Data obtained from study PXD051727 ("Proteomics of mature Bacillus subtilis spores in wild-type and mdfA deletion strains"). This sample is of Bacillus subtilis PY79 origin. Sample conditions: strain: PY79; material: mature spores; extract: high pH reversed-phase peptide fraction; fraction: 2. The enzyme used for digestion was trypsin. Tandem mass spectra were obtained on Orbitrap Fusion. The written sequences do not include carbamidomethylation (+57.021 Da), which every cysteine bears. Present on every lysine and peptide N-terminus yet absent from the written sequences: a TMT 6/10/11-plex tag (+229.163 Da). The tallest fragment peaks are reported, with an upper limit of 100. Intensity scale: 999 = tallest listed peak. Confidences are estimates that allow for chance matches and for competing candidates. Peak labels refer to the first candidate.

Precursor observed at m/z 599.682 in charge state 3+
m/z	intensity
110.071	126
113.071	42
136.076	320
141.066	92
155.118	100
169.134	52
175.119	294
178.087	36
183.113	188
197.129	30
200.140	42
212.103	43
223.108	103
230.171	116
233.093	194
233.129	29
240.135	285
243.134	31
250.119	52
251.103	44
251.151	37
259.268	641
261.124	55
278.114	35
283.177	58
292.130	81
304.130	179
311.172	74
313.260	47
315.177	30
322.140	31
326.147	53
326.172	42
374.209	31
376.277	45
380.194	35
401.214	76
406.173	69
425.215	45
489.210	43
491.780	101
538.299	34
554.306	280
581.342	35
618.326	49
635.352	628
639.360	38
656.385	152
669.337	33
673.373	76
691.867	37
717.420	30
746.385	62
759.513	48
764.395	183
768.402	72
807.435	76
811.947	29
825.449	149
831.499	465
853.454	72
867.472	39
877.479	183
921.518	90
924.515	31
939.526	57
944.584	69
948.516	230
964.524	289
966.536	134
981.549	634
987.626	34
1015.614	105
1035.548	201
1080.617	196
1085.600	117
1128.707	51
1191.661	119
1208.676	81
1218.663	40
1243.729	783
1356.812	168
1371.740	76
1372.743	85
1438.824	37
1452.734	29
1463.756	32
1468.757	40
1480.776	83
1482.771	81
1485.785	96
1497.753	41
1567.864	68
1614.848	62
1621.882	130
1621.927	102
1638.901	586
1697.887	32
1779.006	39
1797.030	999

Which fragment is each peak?
1797.030,precursor
1243.729,b7
831.499,b3
175.119,y1
554.306,y4
948.516,y8-H2O
1356.812,b8
966.536,y8
110.071,imm. H
230.171,whole tag
1015.614,b5
853.454,y7
944.584,b4
1128.707,b6
1438.824,y10
380.194,internal LHE
987.626,a5
669.337,y5

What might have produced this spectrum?
1) EKDIALDLHER [0.99]

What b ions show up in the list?
b3, b4, b5, b6, b7 and b8.